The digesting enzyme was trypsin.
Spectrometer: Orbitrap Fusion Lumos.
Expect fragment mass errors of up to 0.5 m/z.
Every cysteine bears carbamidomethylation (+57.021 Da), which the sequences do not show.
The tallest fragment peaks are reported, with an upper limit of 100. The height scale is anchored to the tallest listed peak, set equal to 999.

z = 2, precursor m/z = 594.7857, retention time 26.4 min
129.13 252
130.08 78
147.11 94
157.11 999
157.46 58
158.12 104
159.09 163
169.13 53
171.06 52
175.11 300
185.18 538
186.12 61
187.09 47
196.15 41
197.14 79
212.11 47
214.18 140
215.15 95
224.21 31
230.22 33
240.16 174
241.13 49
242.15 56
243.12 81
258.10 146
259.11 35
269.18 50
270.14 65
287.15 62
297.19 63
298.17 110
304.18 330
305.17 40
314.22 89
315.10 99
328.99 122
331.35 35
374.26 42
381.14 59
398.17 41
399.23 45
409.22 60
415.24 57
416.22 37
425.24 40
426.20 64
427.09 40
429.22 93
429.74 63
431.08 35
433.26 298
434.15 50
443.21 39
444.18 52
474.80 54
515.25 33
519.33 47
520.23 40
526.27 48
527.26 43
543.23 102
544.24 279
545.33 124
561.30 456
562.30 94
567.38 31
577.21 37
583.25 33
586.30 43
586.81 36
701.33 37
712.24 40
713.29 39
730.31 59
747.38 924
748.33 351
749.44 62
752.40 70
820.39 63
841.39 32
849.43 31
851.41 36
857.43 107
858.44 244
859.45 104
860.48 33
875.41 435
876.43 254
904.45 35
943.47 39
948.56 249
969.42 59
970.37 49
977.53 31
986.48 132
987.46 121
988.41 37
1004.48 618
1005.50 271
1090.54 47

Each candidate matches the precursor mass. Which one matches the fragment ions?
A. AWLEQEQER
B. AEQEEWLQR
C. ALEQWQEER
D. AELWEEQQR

(C)

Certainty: confident
Peak assignments: 157.11 -> a2 or y1-18, 747.38 -> y5, 1004.48 -> y7, 185.18 -> b2, 561.30 -> y4, 875.41 -> y6, 748.33 -> y5+i, 304.18 -> y2, 175.11 -> y1, 433.26 -> y3, 544.24 -> y4-17, 1005.50 -> y7+i, 876.43 -> y6+i, 858.44 -> y6-17, 159.09 -> imm(W), 986.48 -> y7-18 or a8, 545.33 -> y4-17+i, 857.43 -> y6-18 or a7, 859.45 -> y6-17+i, 543.23 -> y4-18, 562.30 -> y4+i, 429.22 -> y6-18^2, 314.22 -> b3, 287.15 -> y2-17, 730.31 -> y5-17, 415.24 -> y3-18, 434.15 -> y3+i, 425.24 -> b4-17